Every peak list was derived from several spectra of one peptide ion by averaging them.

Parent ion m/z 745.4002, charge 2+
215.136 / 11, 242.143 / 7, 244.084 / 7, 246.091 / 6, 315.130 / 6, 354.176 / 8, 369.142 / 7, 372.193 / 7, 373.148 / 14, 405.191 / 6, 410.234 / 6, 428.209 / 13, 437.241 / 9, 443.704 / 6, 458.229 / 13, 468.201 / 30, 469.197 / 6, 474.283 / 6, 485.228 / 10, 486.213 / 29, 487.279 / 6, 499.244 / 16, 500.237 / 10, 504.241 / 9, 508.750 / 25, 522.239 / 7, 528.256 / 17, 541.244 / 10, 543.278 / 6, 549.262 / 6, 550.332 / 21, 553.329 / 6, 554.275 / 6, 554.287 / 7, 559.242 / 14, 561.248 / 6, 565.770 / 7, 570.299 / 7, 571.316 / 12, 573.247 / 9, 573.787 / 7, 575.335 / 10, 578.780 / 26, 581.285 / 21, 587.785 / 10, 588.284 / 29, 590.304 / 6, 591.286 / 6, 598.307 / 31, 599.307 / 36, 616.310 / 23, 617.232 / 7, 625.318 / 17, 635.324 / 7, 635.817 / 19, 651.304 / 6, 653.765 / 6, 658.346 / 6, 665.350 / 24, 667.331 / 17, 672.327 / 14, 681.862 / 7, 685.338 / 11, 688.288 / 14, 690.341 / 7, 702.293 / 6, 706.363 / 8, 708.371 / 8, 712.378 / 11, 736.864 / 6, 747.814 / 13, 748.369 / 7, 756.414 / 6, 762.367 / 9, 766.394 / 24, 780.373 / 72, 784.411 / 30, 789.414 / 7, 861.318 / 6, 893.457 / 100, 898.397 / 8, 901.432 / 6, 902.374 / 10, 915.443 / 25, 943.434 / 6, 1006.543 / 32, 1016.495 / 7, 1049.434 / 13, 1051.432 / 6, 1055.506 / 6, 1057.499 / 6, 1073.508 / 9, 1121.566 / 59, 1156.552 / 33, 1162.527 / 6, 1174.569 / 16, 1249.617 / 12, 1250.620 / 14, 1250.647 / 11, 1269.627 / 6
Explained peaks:
m/z 474.283: y5
m/z 575.335: y6 +T
m/z 706.363: y7 +M
m/z 242.143: b2 +IQ
m/z 428.209: b4 +GE
m/z 499.244: b5 +A
m/z 598.307: b6 +V
m/z 685.338: b7 +S
m/z 784.411: b8 +V
m/z 915.443: b9 +M
m/z 1016.495: b10 +T
m/z 1073.508: b11 +G
m/z 1174.569: b12 +T
m/z 581.285: b6-NH3
m/z 667.331: b7-H2O
m/z 766.394: b8-H2O
m/z 898.397: b9-NH3
m/z 1055.506: b11-H2O
m/z 1156.552: b12-H2O
m/z 1269.627: b13-H2O
m/z 756.414: a8
m/z 736.864: precursor-NH3++
Candidate sequences:
#1 IQGEAVSVMTGTLLA (prob. 99%)
Mods: none
Molecular formula: C64H112N16O22S
Explained intensity: 23%
Bonds covered: 10 of 14
Stretches of unproven order: I1-Q2, G3-E4, L13-A15

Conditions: The biological source of the sample is Zea mays. The experiment used CID for fragmentation.